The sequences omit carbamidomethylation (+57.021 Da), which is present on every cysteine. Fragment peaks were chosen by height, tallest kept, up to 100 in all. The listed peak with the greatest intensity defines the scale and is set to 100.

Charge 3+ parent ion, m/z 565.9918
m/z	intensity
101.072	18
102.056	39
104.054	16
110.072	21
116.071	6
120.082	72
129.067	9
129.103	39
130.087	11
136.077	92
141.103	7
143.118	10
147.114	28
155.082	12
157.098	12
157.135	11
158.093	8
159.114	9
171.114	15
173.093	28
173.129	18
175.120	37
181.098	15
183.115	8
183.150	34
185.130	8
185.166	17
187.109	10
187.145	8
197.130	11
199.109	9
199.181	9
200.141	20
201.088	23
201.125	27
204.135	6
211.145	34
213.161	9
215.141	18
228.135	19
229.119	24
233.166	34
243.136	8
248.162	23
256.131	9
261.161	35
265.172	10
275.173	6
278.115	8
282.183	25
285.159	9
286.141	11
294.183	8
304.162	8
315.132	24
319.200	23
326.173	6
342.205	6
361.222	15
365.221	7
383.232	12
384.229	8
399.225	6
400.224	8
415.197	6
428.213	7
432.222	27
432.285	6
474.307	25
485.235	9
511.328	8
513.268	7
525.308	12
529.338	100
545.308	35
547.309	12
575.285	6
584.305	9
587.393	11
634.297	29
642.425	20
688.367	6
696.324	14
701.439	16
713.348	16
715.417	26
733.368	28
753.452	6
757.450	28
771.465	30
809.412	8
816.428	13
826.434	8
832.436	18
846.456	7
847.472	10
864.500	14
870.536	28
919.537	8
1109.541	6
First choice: AENIGVEIVEIPLATK (99%)
PTMs: none
Chemical formula: C76H130N18O25
Calculated monoisotopic mass: 1694.9455 Da
Matched intensity: 35%
Backbone bonds with an ion: 14 of 15
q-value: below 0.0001
Source protein: Glycine cleavage system P protein (GCV2, A0A1D8PE97)
Location: 219-234
Organism: Candida albicans
Measured neutral mass: 1694.954 Da
Annotation:
ion	m/z
E immonium	102.06
y2-NH3++	116.07
y1-H2O	129.10
y1-NH3	130.09
y1	147.11
a2	173.09
b2	201.09
y2	248.16
y5++	265.17
int. PLA	282.18
int. NIG	285.16
int. GVE	286.14
b3	315.13
y3	319.20
int. VEI	342.21
int. PLAT	383.23
int. NIGV	384.23
int. IGVE	399.23
a4	400.22
b4	428.21
y4	432.29
b5	485.24
y5-H2O	511.33
y5	529.34
b6	584.31
y6	642.43
b7-NH3	696.32
b7	713.35
y7-H2O	753.45
y7	771.47
b8-NH3	809.41
b8	826.43
y8	870.54
Likely also present: TNRFDVVYNLLSVR, charge 3, m/z 565.98; its peaks: y1 175.12, y3 361.22, y4 474.31, y5 587.39, b5 634.30, y6 701.44, b6 733.37, b7 832.44, y7 864.50, b9 1109.54

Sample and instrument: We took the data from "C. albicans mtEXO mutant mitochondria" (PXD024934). Derived from Candida albicans. enzyme=trypsin. Spectra were acquired by HCD fragmentation; the instrument was LTQ Orbitrap Elite.